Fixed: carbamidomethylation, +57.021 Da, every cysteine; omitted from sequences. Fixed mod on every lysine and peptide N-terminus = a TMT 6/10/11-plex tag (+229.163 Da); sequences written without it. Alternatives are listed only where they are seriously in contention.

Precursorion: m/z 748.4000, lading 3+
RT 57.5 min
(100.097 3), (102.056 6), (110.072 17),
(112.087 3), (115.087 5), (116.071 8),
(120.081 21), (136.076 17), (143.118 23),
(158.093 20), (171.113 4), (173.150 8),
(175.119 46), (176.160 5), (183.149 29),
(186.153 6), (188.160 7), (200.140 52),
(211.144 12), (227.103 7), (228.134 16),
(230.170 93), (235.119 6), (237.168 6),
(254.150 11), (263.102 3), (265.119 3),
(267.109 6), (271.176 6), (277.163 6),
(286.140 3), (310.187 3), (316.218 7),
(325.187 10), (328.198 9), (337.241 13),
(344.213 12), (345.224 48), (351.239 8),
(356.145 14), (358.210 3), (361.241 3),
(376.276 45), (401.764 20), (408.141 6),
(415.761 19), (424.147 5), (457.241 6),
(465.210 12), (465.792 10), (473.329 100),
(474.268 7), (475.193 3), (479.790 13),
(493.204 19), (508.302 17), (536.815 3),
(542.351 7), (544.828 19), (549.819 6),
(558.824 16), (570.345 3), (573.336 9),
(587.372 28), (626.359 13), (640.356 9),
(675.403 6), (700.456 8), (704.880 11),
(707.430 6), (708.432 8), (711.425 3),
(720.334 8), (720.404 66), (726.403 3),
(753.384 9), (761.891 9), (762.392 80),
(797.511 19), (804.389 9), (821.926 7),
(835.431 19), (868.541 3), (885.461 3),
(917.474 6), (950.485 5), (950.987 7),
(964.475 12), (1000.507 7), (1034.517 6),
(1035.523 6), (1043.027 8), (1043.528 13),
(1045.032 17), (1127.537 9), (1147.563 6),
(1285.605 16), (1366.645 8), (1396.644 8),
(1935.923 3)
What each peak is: 175.12: y1 +R, 345.22: y3 +GL, 474.27: y4 +E, 573.34: y5 +V, 720.40: y6 +F, 835.43: y7 +D, 964.48: y8 +E, 1127.54: y9 +Y, 1285.61: y11 +GT, 950.49: y14^2 +KEQ, 344.21: b1 +N, 351.24: b2^2 +K, 415.76: b3^2 +E, 479.79: b4^2 +Q, 508.30: b5^2 +G, 558.82: b6^2 +T, 640.36: b7^2 +Y, 704.88: b8^2 +E, 762.39: b9^2 +D, 885.46: b11^2 +FV, 158.09: y1-17, 271.18: y2-17, 328.20: y3-17, 457.24: y4-17, 1396.64: y12-17, 549.82: b6-18^2, 753.38: b9-18^2, 316.22: a1, 286.14: int. VEG, 408.14: int. YED, 102.06: immonium E, 112.09: immonium R-17, 120.08: immonium F, 136.08: immonium Y, 230.17: intact tag, 950.99: y14^2 iso1
Best hit: NKEQGTYEDFVEGLR
Chance of being right: 99%
Runners-up: -
Mods: only the fixed ones | Elemental formula: C93[13C]8H157N23[15N]2O32 | Calculated mass: 2242.1636 Da | Error: +6.5 ppm | Explained intensity: 47% | Bond coverage: 13 of 14 | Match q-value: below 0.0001 | From protein: Myosin light chain 4 (Myl4, P09541) | Location: 122-136 | Taxon: Mus musculus | Precursor neutral mass: 2242.178 Da

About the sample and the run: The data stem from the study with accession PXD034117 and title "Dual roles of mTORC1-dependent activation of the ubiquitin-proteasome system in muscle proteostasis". Origin (species): Mus musculus. Sample details: material: skeletal muscle. Digested with trypsin. Run on Q Exactive HF.